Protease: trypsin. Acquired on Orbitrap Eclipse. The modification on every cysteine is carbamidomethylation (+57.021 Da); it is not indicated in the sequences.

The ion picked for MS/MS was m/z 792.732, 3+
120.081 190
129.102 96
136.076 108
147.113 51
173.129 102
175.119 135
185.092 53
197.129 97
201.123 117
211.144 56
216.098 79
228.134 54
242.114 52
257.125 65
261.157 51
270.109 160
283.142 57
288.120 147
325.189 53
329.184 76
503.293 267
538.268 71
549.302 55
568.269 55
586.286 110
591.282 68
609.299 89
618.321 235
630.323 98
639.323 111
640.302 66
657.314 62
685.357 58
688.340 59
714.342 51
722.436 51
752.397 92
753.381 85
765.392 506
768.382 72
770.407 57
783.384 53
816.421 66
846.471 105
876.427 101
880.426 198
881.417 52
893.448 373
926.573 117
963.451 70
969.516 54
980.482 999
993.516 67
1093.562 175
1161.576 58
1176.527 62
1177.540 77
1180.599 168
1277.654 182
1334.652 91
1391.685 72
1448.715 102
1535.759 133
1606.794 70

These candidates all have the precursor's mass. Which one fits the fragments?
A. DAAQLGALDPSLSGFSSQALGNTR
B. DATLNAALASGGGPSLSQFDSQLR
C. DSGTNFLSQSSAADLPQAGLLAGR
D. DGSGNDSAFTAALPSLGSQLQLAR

B, namely DATLNAALASGGGPSLSQFDSQLR. The number of matched b and y ions is 1 for A, 20 for B, 1 for C and 1 for D.

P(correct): 0.99
Annotated peaks: 120.081 imm. F, 173.129 int. SL-28, 175.119 y1, 185.092 int. PS, 201.123 int. SL, 216.098 int. SQ, 228.134 int. LN, 242.114 int. GPS, 257.125 int. NAA, 270.109 b3-18, 288.120 b3, 329.184 int. TLN, 503.293 y4, 568.269 b6-18, 586.286 b6, 618.321 y5, 630.323 y11-18^2, 639.323 y11^2, 640.302 b7-17, 657.314 b7, 752.397 b8-18, 753.381 b8-17, 765.392 y6, 768.382 y15^2, 770.407 b8, 876.427 y7-17, 893.448 y7, 963.451 y8-17, 980.482 y8, 1093.562 y9, 1180.599 y10, 1277.654 y11, 1334.652 y12, 1391.685 y13, 1448.715 y14, 1535.759 y15, 1606.794 y16